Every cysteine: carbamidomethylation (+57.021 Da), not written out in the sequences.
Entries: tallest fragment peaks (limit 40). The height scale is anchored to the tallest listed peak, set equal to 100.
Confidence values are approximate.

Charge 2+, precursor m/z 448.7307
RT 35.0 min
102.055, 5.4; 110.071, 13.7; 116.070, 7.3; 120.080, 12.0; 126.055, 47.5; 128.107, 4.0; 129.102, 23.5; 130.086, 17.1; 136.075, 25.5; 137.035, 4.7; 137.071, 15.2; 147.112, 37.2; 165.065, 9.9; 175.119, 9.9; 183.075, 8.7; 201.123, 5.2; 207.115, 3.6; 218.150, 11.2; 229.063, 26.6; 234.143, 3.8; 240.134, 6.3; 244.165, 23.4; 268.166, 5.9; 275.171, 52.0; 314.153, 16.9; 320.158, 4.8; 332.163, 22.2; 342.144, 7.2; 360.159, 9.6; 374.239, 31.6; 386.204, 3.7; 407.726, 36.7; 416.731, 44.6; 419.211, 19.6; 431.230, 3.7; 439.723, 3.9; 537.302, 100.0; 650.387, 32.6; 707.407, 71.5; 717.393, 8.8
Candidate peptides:
1. [+42.0106]-M[+15.9949]GIYVGAK 0.99
Mods: acetylation on the N-terminus and oxidation on M1 | Chemical formula: C40H65N9O12S | Theoretical neutral mass: 895.4473 Da | Intensity explained: 67% | Measured neutral mass: 895.447 Da | Order not fixed by the main ion series: none
Peak identities: y1-H2O (129.102); y1-NH3 (130.086); immonium Y (136.075); y1 (147.112); b2-CH4SO (183.075); y2-NH3 (201.123); y2 (218.150); b2-H2O (229.063); y3 (275.171); int(YVG) (320.158); a3 (332.163); b3-H2O (342.144); b3 (360.159); y4 (374.239); parent-CH4SO++ (416.731); parent-H2O++ (439.723); y5 (537.302); y6 (650.387); y7 (707.407)

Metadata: The sample comes from Homo sapiens. The peptides come from proteins digested with trypsin. Fragmentation was carried out by HCD.